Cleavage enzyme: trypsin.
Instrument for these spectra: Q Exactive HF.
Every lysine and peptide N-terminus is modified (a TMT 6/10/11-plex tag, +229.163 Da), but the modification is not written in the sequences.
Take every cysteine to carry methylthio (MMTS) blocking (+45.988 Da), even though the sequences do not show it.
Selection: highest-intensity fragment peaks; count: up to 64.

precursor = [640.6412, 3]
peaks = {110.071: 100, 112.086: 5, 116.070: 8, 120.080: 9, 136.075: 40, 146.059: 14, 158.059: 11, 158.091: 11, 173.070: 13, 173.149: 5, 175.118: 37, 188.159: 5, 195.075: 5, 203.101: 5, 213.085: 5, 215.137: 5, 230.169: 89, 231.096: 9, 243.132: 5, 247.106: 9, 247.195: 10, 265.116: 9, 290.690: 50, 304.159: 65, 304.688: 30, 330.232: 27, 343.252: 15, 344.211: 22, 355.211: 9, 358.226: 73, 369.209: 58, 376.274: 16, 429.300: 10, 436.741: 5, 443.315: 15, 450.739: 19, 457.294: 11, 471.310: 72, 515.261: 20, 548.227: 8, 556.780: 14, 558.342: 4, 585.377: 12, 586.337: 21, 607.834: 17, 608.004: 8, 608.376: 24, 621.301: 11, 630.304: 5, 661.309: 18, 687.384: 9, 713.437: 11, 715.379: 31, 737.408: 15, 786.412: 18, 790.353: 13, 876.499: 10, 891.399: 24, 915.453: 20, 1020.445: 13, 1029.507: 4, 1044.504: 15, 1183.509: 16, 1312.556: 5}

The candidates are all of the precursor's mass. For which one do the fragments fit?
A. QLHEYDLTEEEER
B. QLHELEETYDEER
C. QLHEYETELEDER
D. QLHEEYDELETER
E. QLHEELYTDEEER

QLHEYETELEDER, listed as C. Matched b and y fragment ions: 12 for A, 11 for B, 18 for C, 13 for D and 10 for E.

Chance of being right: 99%
Fragment assignments: imm. H = 110.071; cleaved tag = 230.169; b1 = 358.226; b2 = 471.310; y2 = 304.159; b4^2 = 369.209; imm. Y = 136.075; y1 = 175.118; b3^2 = 304.688; a1 = 330.232; y7 = 891.399; b6^2 = 515.261; b5^2 = 450.739; y5 = 661.309; y9 = 1183.509; a2 = 443.315; b4 = 737.408; b7-H2O^2 = 556.780; y6 = 790.353; y8 = 1020.445; y1-NH3 = 158.091; b8-H2O^2 = 621.301; internal ET = 231.096; y4 = 548.227; y10 = 1312.556; internal EL = 243.132; internal EL-CO = 215.137; internal ET-CO = 203.101; b8^2 = 630.304; imm. R-NH3 = 112.086; internal ET-H2O = 213.085; b6 = 1029.507